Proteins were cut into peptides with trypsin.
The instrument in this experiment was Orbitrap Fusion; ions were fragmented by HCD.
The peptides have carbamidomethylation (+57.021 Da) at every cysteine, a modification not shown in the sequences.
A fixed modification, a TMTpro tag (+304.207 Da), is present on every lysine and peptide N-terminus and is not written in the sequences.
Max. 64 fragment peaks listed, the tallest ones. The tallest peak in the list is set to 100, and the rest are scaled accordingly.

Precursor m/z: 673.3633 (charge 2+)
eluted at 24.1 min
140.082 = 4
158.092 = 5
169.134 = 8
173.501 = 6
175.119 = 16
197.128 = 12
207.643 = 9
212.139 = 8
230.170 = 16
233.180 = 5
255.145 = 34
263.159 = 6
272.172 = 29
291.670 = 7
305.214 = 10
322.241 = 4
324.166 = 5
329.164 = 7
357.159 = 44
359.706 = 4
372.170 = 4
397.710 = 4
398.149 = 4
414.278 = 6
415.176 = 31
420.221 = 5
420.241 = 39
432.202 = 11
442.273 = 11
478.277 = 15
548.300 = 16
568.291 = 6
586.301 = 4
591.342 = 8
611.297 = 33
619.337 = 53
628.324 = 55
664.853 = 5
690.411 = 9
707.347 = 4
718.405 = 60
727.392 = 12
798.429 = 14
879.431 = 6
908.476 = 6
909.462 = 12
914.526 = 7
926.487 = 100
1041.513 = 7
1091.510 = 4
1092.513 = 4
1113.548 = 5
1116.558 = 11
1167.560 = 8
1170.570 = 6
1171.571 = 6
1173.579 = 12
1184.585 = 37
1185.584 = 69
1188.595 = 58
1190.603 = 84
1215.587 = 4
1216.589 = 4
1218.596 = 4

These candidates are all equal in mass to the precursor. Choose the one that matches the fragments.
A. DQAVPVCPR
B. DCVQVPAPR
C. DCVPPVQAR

Choose A, DQAVPVCPR.

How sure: 99%
Annotation: 158.092 y1-NH3 | 169.134 internal VP-CO | 175.119 y1 | 197.128 internal VP | 255.145 y2-NH3 | 272.172 y2 | 305.214 tag ion | 357.159 internal PVC | 415.176 y3-NH3 | 420.241 b1 | 432.202 y3 | 548.300 b2 | 591.342 a3 | 611.297 y5-NH3 | 619.337 b3 | 628.324 y5 | 664.853 precursor-NH3(2+) | 690.411 a4 | 718.405 b4 | 727.392 y6 | 798.429 y7 | 909.462 y8-NH3 | 914.526 b6 | 926.487 y8